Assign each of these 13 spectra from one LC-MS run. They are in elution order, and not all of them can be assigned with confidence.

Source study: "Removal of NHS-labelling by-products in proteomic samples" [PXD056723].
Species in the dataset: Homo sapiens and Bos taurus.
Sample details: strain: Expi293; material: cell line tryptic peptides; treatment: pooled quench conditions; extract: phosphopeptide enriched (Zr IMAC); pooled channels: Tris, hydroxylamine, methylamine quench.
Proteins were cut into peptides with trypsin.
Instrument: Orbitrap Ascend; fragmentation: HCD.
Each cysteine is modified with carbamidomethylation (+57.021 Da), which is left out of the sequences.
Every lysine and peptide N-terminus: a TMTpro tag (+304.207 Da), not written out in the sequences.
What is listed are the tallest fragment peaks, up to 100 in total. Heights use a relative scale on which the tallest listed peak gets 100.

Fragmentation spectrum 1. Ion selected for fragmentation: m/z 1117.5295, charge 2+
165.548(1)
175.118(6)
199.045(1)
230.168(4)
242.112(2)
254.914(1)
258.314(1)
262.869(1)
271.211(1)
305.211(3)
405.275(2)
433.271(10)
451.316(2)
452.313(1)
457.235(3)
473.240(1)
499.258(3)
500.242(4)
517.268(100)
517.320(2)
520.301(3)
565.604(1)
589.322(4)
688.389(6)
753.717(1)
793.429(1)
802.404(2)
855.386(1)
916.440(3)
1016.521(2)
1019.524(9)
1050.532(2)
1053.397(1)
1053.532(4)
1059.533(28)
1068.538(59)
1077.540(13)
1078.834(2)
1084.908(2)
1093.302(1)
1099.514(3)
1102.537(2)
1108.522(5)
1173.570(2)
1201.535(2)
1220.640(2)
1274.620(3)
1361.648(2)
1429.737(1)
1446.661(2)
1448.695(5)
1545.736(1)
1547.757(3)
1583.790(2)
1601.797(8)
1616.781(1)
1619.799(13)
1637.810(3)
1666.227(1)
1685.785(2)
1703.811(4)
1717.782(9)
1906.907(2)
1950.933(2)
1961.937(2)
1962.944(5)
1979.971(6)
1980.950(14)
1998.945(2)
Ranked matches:
* QSS(ph)VSSTASVNLGDPGSTR	0.98
Modified residues: phosphorylation on S3
Calculated mass: 2233.0548 Da
Fragment ions:
y(1) +R	175.118
y(5)	517.268
y(8) +LGD	802.404
y(9) +N	916.440
y(11) +SV	1102.537
y(12) +A	1173.570
y(13) +T	1274.620
y(14) +S	1361.648
y(15) +S	1448.695
y(16) +V	1547.757
b(1) +Q	433.271
b(2) +S	520.301
b(12)	1545.736
b(14) +GD	1717.782
y(5)-H2O	499.258
y(5)-NH3	500.242
y(17)-H3PO4	1616.781
y(18)-H3PO4	1703.811
b(3)-H3PO4	589.322
b(4)-H3PO4	688.389
b(5)-H2O	855.386
b(9)-H2O	1201.535
b(10)-H3PO4	1220.640
b(14)-H3PO4	1619.799
b(18)-H3PO4	1961.937
a(1)	405.275
parent-H3PO4++	1068.538
parent-H2O++	1108.522
PGS internal	242.112
tag ion	305.211

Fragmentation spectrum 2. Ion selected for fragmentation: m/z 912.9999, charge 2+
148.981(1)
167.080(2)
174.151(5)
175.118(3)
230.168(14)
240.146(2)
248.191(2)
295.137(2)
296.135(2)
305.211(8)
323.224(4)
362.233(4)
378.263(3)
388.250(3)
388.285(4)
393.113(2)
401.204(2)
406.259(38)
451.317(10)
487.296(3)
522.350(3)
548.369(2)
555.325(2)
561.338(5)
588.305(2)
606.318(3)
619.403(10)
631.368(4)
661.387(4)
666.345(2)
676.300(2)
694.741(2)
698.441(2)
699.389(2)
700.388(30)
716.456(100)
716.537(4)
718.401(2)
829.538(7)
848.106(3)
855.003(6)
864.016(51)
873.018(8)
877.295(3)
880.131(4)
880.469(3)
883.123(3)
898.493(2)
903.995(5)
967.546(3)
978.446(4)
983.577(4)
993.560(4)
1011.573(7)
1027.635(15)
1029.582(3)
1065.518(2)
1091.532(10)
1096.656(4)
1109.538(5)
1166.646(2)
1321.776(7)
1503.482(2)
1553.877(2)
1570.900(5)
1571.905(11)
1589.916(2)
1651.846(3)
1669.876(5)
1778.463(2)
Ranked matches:
* TPQS(ph)PTLPPAK	0.99
Modified residues: phosphorylation on S4
Calculated mass: 1824.0043 Da
Fragment ions:
y(1) +K	451.317
y(2) +A	522.350
y(3) +P	619.403
y(4) +P	716.456
y(5) +L	829.538
y(7) +PT	1027.635
b(1) +T	406.259
b(3) +PQ	631.368
b(7)	1109.538
y(4)-H2O	698.441
y(8)-H3PO4	1096.656
y(10)-H3PO4	1321.776
y(10)-H3PO4++	661.387
b(4)-H3PO4	700.388
b(6)-H3PO4	898.493
b(6)-H2O	978.446
b(7)-H3PO4	1011.573
b(7)-H2O	1091.532
a(1)	378.263
parent-H3PO4++	864.016
parent-H2O++	903.995
PQS(ph) internal	393.113
tag ion	305.211

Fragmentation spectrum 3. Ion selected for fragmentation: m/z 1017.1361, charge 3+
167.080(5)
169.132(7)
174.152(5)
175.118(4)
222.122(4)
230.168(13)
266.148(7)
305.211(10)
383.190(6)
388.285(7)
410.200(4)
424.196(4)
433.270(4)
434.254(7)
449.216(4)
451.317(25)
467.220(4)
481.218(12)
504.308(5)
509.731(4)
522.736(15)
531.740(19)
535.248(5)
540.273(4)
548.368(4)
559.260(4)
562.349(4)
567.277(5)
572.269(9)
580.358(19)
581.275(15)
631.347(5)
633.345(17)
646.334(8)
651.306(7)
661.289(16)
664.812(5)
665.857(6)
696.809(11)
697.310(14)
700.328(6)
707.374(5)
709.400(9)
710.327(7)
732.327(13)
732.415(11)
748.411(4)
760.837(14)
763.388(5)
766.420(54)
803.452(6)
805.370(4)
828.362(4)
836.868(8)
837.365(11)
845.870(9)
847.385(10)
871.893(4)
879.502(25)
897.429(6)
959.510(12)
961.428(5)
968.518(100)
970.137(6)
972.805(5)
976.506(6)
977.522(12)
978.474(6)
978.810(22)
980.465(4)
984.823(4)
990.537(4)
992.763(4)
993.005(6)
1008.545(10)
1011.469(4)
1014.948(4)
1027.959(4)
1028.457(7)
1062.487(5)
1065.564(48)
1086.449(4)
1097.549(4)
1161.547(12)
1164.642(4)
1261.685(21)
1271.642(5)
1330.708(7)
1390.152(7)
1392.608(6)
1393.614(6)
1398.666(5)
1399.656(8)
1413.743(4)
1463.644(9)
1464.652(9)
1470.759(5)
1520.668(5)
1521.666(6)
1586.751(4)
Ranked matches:
* EM(ox)EHNTVCAAGTS(ph)PVGEIGEEK	0.98
Modified residues: oxidation on M2 and phosphorylation on S13
Calculated mass: 3048.4067 Da
Fragment ions:
y(1) +K	451.317
y(2) +E	580.358
y(3) +E	709.400
y(4) +G	766.420
y(5) +I	879.502
y(6) +E	1008.545
y(7) +G	1065.564
y(8) +V	1164.642
y(9) +P	1261.685
y(9)++	631.347
y(12) +GTS(ph)	1586.751
b(1) +E	434.254
b(3) +M(ox)E	710.327
b(4) +H	847.385
b(4)++	424.196
b(5) +N	961.428
b(5)++	481.218
b(6)++ +T	531.740
b(7) +V	1161.547
b(7)++	581.275
b(8)++ +C	661.289
b(9) +A	1392.608
b(9)++	696.809
b(10) +A	1463.644
b(10)++	732.327
b(11) +G	1520.668
b(11)++	760.837
y(2)-H2O	562.349
y(4)-H2O	748.411
y(6)-H2O	990.537
y(10)-H3PO4	1330.708
y(10)-H3PO4++	665.857
b(3)-CH4SO	646.334
b(5)-CH4SO	897.429
b(6)-H2O++	522.736
b(7)-CH4SO	1097.549
b(7)-H2O++	572.269
b(10)-CH4SO	1399.656
b(13)-H3PO4++	845.870
PVGE internal	383.190
tag ion	305.211
b(9)++ isotope	697.310
b(9) isotope	1393.614
b(10) isotope	1464.652
b(11) isotope	1521.666

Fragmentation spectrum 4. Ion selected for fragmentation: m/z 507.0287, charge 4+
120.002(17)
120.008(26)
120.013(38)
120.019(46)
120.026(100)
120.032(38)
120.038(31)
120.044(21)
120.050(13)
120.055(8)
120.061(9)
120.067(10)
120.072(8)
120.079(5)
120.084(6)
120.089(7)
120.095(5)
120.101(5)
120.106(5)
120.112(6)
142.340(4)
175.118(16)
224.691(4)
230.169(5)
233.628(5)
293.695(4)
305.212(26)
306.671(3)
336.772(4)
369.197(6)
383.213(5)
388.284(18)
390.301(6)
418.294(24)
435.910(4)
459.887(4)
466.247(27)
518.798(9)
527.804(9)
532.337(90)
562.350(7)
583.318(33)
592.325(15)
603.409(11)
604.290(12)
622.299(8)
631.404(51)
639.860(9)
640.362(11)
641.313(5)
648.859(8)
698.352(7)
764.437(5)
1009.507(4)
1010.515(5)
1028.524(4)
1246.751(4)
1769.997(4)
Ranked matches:
* LNVLEKSS(ph)PGHR	0.80
* LNVLEKS(ph)SPGHR	0.20
Too few site-determining ions to place the modification firmly.
Fragment ions, assuming the first:
y(1) +R	175.118
y(3) +GH	369.197
y(4) +P	466.247
y(4)++	233.628
y(8)++	641.313
b(1) +L	418.294
b(2) +N	532.337
b(3) +V	631.404
y(6)-H3PO4	622.299
y(7)-H3PO4++	527.804
y(8)-H3PO4++	592.325
y(9)-H3PO4++	648.859
a(1)	390.301
a(3)	603.409
tag ion	305.212

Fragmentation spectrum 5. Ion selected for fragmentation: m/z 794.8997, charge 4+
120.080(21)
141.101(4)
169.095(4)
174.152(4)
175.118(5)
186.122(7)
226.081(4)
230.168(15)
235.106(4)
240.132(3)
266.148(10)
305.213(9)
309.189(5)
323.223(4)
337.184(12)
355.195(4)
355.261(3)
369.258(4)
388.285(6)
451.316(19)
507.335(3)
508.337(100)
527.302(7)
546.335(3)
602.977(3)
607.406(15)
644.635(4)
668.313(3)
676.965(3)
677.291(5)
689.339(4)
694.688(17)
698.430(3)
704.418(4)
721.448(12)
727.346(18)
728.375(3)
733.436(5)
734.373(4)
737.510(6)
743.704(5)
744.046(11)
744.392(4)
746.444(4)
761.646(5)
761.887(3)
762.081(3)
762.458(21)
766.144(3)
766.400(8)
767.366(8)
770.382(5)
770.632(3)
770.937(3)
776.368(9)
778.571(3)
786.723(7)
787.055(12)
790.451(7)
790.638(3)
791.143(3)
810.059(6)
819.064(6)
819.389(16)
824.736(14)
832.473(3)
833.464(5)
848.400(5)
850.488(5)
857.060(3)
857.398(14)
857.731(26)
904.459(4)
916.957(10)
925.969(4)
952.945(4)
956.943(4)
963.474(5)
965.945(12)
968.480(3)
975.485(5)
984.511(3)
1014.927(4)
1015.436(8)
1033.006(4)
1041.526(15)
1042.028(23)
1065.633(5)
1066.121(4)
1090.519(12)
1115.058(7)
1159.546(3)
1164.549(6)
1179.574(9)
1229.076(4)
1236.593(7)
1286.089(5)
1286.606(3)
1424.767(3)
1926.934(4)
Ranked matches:
* KPYRIES(ph)DEEEDFENVGK	0.99
Modified residues: phosphorylation on S7
Calculated mass: 3175.5896 Da
Fragment ions:
y(1) +K	451.316
y(2) +G	508.337
y(3) +V	607.406
y(4) +N	721.448
y(5) +E	850.488
b(1) +K	737.510
b(1)++	369.258
b(6)++	698.430
b(9)+++ +S(ph)DE	602.977
b(10)++ +E	968.480
b(11)++ +E	1033.006
b(12)++ +D	1090.519
b(12)+++	727.346
b(13)+++ +F	776.368
b(14)+++ +E	819.389
b(15)+++ +N	857.398
y(4)-NH3	704.418
y(5)-H2O	832.473
y(5)-NH3	833.464
b(8)-H3PO4++	790.451
b(12)-H3PO4++	1041.526
b(13)-H3PO4++	1115.058
b(14)-H3PO4++	1179.574
b(15)-H3PO4++	1236.593
parent-NH3++++	790.638
immonium F	120.080
tag ion	305.213
b(15)+++ isotope	857.731
b(12)-H3PO4++ isotope	1042.028

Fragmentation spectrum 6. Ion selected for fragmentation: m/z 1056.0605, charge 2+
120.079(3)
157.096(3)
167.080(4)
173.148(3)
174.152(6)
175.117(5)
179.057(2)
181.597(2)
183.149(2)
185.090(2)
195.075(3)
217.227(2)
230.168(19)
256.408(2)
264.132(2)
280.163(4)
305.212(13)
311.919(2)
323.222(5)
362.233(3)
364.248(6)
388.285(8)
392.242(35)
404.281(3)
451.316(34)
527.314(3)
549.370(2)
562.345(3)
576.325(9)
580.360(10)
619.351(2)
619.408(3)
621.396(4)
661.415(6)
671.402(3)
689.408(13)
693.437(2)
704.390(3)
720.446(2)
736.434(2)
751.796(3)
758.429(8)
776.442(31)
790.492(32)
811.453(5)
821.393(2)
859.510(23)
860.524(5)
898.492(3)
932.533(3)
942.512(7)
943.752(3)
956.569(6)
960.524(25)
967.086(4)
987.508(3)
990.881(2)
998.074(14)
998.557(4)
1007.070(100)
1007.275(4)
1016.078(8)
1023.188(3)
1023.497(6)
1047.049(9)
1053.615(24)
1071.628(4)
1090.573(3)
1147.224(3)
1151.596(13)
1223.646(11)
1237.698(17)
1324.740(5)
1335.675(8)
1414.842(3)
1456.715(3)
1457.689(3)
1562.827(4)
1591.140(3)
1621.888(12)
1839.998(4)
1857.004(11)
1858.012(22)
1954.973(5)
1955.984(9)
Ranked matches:
* SPSLSPSPPS(ph)PLEK	0.65
* SPSLSPSPPS(ph)PIEK	0.30
The sequence fits with Ile and with Leu.
Fragment ions, assuming the first:
y(1) +K	451.316
y(2) +E	580.360
y(3) +L	693.437
y(4) +P	790.492
y(7) +PPS(ph)	1151.596
y(9) +PS	1335.675
b(1) +S	392.242
b(3) +PS	576.325
b(4) +L	689.408
b(5) +S	776.442
b(7) +PS	960.524
y(2)-H2O	562.345
y(5)-H3PO4	859.510
y(6)-H3PO4	956.569
y(7)-H3PO4	1053.615
y(7)-H3PO4++	527.314
y(9)-H3PO4	1237.698
y(9)-H3PO4++	619.351
y(10)-H3PO4	1324.740
y(13)-H3PO4	1621.888
y(13)-H3PO4++	811.453
b(4)-H2O	671.402
b(5)-H2O	758.429
b(7)-H2O	942.512
b(10)-H3PO4	1223.646
b(13)-H3PO4	1562.827
a(1)	364.248
a(4)	661.415
a(7)	932.533
parent-H3PO4++	1007.070
parent-H2O++	1047.049
PS-CO internal	157.096
PS-H2O internal	167.080
PS internal	185.090
tag ion	305.212

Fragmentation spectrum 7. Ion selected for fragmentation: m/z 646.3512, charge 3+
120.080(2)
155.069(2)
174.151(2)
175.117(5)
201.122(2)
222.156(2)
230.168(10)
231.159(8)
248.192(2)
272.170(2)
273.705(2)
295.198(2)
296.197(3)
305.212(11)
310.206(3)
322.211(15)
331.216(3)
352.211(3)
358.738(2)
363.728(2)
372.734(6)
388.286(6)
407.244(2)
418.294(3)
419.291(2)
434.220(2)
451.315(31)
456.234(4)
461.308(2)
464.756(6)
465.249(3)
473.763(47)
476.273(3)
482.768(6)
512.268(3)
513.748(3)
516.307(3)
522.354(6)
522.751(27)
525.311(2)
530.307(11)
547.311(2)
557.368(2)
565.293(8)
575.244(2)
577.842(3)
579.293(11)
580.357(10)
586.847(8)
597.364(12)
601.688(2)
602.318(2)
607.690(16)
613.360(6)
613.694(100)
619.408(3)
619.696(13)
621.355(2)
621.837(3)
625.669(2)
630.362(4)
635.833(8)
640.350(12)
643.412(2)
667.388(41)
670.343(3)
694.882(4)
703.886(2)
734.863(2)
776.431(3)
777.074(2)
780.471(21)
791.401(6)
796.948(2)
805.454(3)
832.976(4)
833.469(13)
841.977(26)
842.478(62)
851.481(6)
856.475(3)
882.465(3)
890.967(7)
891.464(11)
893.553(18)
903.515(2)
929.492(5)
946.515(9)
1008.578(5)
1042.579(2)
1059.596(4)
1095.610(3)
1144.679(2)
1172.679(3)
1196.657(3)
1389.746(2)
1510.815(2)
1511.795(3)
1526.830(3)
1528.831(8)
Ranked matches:
* RIS(ph)TSDILSEK	0.98
Modified residues: phosphorylation on S3
Calculated mass: 1936.0528 Da
Fragment ions:
y(1) +K	451.315
y(2) +E	580.357
y(3) +S	667.388
y(4) +L	780.471
y(5) +I	893.553
y(6) +D	1008.578
y(7) +S	1095.610
y(8) +T	1196.657
b(1) +R	461.308
b(1)++	231.159
b(6)++	522.751
b(7)++ +I	579.293
b(8)++ +L	635.833
b(2)-NH3	557.368
b(3)-H3PO4	643.412
b(3)-H3PO4++	322.211
b(4)-H3PO4++	372.734
b(5)-H2O++	456.234
b(6)-H3PO4	946.515
b(6)-H3PO4++	473.763
b(6)-H2O++	513.748
b(7)-H3PO4	1059.596
b(7)-H3PO4++	530.307
b(8)-H3PO4	1172.679
b(8)-H3PO4++	586.847
b(9)-H3PO4++	630.362
b(9)-H2O++	670.343
b(10)-H3PO4++	694.882
b(10)-H2O++	734.863
parent-H3PO4+++	613.694
parent-H2O+++	640.350
LS internal	201.122
tag ion	305.212

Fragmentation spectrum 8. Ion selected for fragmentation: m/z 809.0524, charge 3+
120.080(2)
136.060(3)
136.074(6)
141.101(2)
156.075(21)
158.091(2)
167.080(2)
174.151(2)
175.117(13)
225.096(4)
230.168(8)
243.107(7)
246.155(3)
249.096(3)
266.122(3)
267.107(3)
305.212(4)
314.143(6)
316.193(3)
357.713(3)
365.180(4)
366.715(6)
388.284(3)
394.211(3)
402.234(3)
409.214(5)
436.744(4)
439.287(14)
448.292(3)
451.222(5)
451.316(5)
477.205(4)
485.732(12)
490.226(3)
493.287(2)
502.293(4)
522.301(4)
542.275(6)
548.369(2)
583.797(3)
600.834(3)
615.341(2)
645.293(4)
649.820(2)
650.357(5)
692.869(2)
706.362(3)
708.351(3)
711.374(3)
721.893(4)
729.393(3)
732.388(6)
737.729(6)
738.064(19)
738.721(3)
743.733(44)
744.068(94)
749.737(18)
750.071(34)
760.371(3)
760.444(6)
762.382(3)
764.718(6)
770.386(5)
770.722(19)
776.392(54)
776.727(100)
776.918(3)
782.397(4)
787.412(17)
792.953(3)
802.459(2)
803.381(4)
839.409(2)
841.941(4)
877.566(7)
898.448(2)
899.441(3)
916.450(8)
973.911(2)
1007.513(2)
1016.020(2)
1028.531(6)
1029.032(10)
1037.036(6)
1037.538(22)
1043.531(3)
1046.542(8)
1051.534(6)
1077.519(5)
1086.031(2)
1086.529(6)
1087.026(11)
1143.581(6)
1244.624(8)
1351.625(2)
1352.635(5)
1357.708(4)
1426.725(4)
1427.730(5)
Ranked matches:
* T(ph)RSTAS(ph)LTNLEHQIYAR	0.60
* TRS(ph)TAS(ph)LTNLEHQIYAR	0.40
Too few site-determining ions to place the modification firmly.
Fragment ions, assuming the first:
y(1) +R	175.117
y(2) +A	246.155
y(3) +Y	409.214
y(4) +I	522.301
y(5) +Q	650.357
y(6) +H	787.412
y(6)++	394.211
y(7) +E	916.450
y(9) +NL	1143.581
y(10) +T	1244.624
y(11) +L	1357.708
b(3)++ +T(ph)RS	365.180
b(5)++ +TA	451.222
y(1)-NH3	158.091
y(6)-NH3	770.386
y(7)-H2O	898.448
y(12)-H3PO4	1426.725
b(3)-H3PO4++	316.193
b(4)-H3PO4++	366.715
b(5)-H3PO4++	402.234
b(6)-H3PO4++	485.732
b(7)-H3PO4++	542.275
b(9)-H3PO4++	649.820
b(10)-H3PO4++	706.362
b(12)-H3PO4++	839.409
parent-H3PO4+++	776.392
parent-NH3+++	803.381
immonium Y	136.074
tag ion	305.212
parent-H3PO4+++ isotope	776.727
y(12)-H3PO4 isotope	1427.730

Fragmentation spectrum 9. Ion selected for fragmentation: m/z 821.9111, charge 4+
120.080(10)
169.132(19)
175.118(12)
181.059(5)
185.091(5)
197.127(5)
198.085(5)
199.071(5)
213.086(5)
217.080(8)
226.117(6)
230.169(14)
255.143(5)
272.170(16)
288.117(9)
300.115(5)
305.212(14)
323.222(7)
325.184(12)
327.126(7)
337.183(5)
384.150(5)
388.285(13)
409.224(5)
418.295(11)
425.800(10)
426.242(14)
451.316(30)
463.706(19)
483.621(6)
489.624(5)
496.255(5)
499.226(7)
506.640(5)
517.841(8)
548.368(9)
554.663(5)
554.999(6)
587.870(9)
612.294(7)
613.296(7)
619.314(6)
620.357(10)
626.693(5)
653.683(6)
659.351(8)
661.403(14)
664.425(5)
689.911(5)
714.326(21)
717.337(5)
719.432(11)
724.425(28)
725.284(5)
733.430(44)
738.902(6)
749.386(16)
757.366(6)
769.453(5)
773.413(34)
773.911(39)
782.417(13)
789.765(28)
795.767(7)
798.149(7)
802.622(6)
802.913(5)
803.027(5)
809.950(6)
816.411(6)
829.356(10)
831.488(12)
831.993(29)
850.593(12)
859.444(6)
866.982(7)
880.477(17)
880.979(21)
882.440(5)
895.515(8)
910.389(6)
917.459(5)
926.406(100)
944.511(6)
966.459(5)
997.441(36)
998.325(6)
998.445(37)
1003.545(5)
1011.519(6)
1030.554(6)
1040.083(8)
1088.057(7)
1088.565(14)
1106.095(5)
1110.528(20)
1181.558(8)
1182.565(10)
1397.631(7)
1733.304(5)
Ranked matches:
* LKPSAS(ph)FGSPVQSEALAPDSMSHPR	0.85
* LKPS(ph)ASFGSPVQSEALAPDSMSHPR	0.15
Too few site-determining ions to place the modification firmly.
Modified residues: phosphorylation on S6
Calculated mass: 3283.6558 Da
Fragment ions, assuming the first:
y(1) +R	175.118
y(2) +P	272.170
y(3) +H	409.224
y(4) +S	496.255
y(6) +SM	714.326
y(7) +D	829.356
y(8) +P	926.406
y(8)++	463.706
y(9) +A	997.441
y(9)++	499.226
y(10) +L	1110.528
y(11) +A	1181.558
y(13) +SE	1397.631
b(1) +L	418.295
b(2) +K	850.593
b(2)++	425.800
b(4)++ +PS	517.841
b(8)++	738.902
b(9)++ +S	782.417
b(11)++ +PV	880.477
b(12)++ +Q	944.511
b(15)++ +SEA	1088.057
y(2)-NH3	255.143
y(19)-NH3++	998.445
b(6)-H3PO4++	587.870
b(7)-H3PO4++	661.403
b(8)-H3PO4++	689.911
b(9)-H3PO4++	733.430
b(9)-H2O++	773.413
b(9)-NH3++	773.911
b(11)-H3PO4++	831.488
b(12)-H3PO4++	895.515
b(14)-H3PO4++	1003.545
PV-CO internal	169.132
PS internal	185.091
PV internal	197.127
SE-H2O internal	199.071
PD internal	213.086
SE internal	217.080
SEA internal	288.117
PDS internal	300.115
PVQ internal	325.184
PVQSEA internal	612.294
immonium F	120.080
tag ion	305.212
b(11)++ isotope	880.979
b(15)++ isotope	1088.565
y(11) isotope	1182.565

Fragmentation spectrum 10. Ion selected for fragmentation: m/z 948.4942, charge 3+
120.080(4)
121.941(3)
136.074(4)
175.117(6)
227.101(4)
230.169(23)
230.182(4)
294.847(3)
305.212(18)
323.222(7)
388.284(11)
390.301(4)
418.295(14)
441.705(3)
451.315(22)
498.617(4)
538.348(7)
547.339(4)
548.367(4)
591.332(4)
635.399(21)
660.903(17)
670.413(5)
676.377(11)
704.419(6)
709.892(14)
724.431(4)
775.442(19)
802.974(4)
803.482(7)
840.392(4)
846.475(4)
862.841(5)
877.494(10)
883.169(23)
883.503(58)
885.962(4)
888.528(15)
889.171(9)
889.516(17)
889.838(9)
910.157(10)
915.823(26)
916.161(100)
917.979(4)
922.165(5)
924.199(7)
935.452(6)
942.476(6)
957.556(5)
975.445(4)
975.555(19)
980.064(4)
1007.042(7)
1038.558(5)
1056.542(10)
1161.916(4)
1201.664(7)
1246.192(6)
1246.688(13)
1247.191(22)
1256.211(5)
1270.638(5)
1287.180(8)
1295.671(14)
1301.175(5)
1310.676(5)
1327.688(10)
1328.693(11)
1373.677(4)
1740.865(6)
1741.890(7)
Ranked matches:
* IEEVLSPEGS(ph)PSKS(ph)PSK	0.90
* IEEVLSPEGS(ph)PS(ph)KSPSK	0.10
Too few site-determining ions to place the modification firmly.
Modified residues: phosphorylation on S10 and phosphorylation on S14
Calculated mass: 2842.4588 Da
Fragment ions, assuming the first:
y(1) +K	451.315
y(2) +S	538.348
y(3) +P	635.399
y(7)++	709.892
b(1) +I	418.295
b(2) +E	547.339
b(3) +E	676.377
b(4) +V	775.442
b(5) +L	888.528
b(6) +S	975.555
b(8) +PE	1201.664
y(4)-H3PO4	704.419
y(7)-H3PO4++	660.903
y(11)-H3PO4++	885.962
b(6)-H2O	957.556
b(10)-H3PO4	1327.688
a(1)	390.301
parent-H3PO4+++	915.823
parent-H2O+++	942.476
tag ion	305.212
b(10)-H3PO4 isotope	1328.693

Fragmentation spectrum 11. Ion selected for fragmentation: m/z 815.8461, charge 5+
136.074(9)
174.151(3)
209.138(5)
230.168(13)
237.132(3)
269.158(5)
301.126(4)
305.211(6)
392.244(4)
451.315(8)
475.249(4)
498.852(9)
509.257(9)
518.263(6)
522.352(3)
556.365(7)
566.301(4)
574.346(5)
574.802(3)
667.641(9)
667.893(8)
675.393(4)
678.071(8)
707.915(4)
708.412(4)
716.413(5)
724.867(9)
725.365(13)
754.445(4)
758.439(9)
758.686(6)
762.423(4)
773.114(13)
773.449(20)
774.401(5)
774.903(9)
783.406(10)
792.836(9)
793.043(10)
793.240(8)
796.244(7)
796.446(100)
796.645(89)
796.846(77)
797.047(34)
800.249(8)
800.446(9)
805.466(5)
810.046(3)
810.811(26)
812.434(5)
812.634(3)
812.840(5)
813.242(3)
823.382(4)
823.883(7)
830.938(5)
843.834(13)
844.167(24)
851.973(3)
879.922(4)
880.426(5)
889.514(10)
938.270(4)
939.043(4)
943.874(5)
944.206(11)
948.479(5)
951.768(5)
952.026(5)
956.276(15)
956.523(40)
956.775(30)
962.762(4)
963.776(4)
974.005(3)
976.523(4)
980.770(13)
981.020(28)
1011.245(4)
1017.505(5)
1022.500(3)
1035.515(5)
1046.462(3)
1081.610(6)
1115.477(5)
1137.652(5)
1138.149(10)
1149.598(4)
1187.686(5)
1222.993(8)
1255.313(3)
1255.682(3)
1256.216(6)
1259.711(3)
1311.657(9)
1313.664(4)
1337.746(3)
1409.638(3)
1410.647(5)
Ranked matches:
* SLS(ph)TSGESLYHVLGLDKNATSDDIKK	0.70
* SLSTS(ph)GESLYHVLGLDKNATSDDIKK	0.15
* SLST(ph)SGESLYHVLGLDKNATSDDIKK	0.10
Too few site-determining ions to place the modification firmly.
Fragment ions, assuming the first:
y(1) +K	451.315
y(3)++ +IK	498.852
y(4)++ +D	556.365
y(7)++ +TSD	707.915
y(9)++ +NA	800.446
y(10)+++ +K	678.071
y(11)+++ +D	716.413
y(13)+++ +GL	773.114
y(14)+++ +L	810.811
y(15)+++ +V	843.834
y(16)+++ +H	889.514
y(17)+++ +Y	943.874
b(1) +S	392.244
b(7)	1046.462
b(10) +SLY	1409.638
b(12)++ +HV	823.382
b(13)++ +L	879.922
b(16)++ +GLD	1022.500
b(3)-H3PO4	574.346
b(4)-H3PO4	675.393
b(5)-H3PO4	762.423
b(7)-H3PO4	948.479
b(8)-H3PO4	1035.515
b(8)-H2O	1115.477
b(10)-H3PO4	1311.657
b(11)-H3PO4++	724.867
b(12)-H3PO4++	774.401
b(13)-H3PO4++	830.938
parent-H3PO4^5	796.244
parent-NH3^5	812.434
immonium Y	136.074
tag ion	305.211
y(7)++ isotope	708.412
b(11)-H3PO4++ isotope	725.365
y(13)+++ isotope	773.449
b(12)-H3PO4++ isotope	774.903
parent-NH3^5 isotope	812.634
parent-NH3^5 2nd isotope	812.840
b(12)++ isotope	823.883
y(15)+++ isotope	844.167
b(13)++ isotope	880.426
y(17)+++ isotope	944.206
b(10) isotope	1410.647

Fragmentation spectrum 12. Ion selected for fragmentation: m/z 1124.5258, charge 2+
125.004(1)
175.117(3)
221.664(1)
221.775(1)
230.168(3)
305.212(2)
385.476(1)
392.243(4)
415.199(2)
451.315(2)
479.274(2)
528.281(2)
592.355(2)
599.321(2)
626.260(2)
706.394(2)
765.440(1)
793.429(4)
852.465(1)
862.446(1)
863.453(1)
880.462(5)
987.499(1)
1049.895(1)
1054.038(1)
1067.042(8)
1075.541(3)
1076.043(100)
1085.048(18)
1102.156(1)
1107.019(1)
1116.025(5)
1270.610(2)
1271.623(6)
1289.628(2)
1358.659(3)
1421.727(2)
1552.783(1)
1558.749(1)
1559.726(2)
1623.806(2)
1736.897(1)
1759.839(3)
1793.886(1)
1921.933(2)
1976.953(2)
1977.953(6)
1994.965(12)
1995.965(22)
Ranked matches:
* SSLNSSPWSGLMALGNS(ph)R	0.99
Modified residues: phosphorylation on S17
Calculated mass: 2247.0680 Da
Fragment ions:
y(1) +R	175.117
y(5)	626.260
b(1) +S	392.243
b(2) +S	479.274
b(3) +L	592.355
b(4) +N	706.394
b(5) +S	793.429
b(6) +S	880.462
y(4)-H3PO4	415.199
y(5)-H3PO4	528.281
y(6)-H3PO4	599.321
y(10)-H3PO4	987.499
b(6)-H2O	862.446
b(10)-H2O	1289.628
a(5)	765.440
a(6)	852.465
parent-H3PO4++	1075.541
parent-NH3++	1116.025
tag ion	305.212
b(6)-H2O isotope	863.453

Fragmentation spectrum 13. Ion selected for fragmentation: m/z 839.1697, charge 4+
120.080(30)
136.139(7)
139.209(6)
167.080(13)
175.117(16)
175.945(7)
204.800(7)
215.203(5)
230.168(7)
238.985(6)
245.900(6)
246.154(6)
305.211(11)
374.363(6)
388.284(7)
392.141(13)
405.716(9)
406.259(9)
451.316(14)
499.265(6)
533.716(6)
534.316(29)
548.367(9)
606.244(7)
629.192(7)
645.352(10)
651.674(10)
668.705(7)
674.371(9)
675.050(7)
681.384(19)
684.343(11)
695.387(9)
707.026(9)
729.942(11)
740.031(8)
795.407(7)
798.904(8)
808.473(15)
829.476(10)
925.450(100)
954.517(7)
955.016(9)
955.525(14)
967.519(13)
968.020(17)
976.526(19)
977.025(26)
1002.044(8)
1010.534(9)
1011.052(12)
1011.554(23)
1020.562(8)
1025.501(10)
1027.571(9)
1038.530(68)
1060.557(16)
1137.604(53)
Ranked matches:
* TQFEDLVPS(ph)PTS(ph)EKAFLAQIHAR	0.65
* TQFEDLVPS(ph)PT(ph)SEKAFLAQIHAR	0.25
* TQFEDLVPSPT(ph)S(ph)EKAFLAQIHAR	0.10
Too few site-determining ions to place the modification firmly.
Fragment ions, assuming the first:
y(1) +R	175.117
y(2) +A	246.154
y(6)	695.387
y(7) +L	808.473
y(10)++ +KAF	729.942
y(14)+++	651.674
b(1) +T	406.259
b(2) +Q	534.316
b(3) +F	681.384
b(5) +ED	925.450
b(6) +L	1038.530
b(7) +V	1137.604
a(6)	1010.534
FED internal	392.141
immonium F	120.080
tag ion	305.211